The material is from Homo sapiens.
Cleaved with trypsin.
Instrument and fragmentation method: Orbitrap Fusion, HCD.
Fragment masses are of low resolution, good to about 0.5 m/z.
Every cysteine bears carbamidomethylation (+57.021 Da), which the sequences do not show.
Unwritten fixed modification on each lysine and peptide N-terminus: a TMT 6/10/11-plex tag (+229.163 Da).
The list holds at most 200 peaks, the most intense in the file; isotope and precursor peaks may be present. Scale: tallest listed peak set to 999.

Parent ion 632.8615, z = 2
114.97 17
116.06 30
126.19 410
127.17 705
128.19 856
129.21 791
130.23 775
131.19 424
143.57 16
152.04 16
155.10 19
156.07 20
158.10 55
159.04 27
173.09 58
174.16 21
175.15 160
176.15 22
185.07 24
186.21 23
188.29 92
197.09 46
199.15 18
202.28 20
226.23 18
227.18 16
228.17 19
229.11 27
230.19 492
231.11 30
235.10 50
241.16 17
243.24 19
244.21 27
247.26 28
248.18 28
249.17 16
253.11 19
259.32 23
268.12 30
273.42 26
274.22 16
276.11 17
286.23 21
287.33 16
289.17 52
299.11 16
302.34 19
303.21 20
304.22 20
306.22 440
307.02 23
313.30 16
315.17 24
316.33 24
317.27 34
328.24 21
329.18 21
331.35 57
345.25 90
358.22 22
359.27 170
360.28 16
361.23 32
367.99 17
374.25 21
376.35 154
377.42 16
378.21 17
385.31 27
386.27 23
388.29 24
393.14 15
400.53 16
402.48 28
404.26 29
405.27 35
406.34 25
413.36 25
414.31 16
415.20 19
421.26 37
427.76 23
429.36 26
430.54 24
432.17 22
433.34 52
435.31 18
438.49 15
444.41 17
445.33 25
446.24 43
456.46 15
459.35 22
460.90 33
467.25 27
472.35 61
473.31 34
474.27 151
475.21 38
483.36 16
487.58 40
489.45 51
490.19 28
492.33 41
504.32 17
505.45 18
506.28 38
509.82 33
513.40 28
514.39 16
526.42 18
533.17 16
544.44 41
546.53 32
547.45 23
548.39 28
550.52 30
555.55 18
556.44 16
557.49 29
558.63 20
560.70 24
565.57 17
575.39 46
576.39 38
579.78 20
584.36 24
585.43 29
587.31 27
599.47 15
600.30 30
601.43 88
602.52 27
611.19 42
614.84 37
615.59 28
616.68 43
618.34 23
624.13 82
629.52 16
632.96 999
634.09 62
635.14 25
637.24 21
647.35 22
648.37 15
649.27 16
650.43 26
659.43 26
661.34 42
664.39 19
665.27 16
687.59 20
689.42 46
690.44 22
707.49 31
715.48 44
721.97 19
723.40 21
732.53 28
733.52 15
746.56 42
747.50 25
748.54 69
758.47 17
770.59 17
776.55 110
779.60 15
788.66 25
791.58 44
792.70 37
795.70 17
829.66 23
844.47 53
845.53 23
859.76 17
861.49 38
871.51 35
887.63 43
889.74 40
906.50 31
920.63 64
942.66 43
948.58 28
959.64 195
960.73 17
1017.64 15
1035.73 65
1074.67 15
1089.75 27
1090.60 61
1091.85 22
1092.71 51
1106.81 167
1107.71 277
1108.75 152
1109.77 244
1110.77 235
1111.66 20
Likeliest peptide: DETNSIK
Certainty: 0.95
Molecular formula: C48[13C]8H95N11[15N]2O19
Monoisotopic mass: 1263.7076 Da
Mass error: +0.6 ppm
Share of listed intensity explained: 8%
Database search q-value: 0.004
Species: Homo sapiens
Precursor neutral mass: 1263.708 Da
Peak identities: 376.35 y1, 489.45 y2, 791.58 y5, 920.63 y6, 345.25 b1, 474.27 b2, 575.39 b3, 689.42 b4, 776.55 b5, 472.35 y2-NH3, 871.51 b6-H2O, 317.27 a1, 446.24 a2, 624.13 p-H2O^2+, 377.42 y1 isotope, 475.21 b2 isotope